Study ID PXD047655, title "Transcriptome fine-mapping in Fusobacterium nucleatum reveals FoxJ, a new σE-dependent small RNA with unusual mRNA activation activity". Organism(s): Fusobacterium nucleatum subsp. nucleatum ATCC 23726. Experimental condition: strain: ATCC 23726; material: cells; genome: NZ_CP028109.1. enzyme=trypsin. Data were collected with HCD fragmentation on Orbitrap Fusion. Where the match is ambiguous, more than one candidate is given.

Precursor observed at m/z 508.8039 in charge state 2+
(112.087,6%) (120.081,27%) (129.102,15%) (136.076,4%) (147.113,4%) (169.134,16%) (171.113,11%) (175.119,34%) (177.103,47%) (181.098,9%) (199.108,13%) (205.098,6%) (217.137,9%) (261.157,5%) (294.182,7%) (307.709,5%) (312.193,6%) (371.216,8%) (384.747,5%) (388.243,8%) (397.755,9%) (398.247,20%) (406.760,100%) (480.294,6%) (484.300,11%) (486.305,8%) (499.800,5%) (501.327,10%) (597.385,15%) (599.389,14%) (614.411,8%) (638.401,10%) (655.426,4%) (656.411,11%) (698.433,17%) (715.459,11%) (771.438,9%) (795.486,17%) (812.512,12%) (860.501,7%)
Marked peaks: 112.087 (immonium R-NH3); 120.081 (immonium F); 171.113 (int LG); 175.119 (y1+); 177.103 (a2+); 181.098 (int PT-H2O); 199.108 (int PT); 205.098 (b2+); 294.182 (int PTL-H2O); 307.709 (y5++); 312.193 (int PTL); 371.216 (y3-NH3+); 388.243 (y3+); 397.755 (y7-H2O++); 398.247 (y7-NH3++); 406.760 (y7++); 480.294 (y8++); 484.300 (y4-NH3+); 499.800 (prec-H2O++); 501.327 (y4+); 597.385 (y5-NH3+); 614.411 (y5+); 638.401 (int PTLLGR); 698.433 (y6-NH3+); 715.459 (y6+); 795.486 (y7-NH3+); 812.512 (y7+)
Proposed peptide: GFPTLLGRR
Confidence: 0.99
Mods: none
Molecular formula: C46H77N15O11
Precursor error: +0.5 ppm
Intensity explained: 80%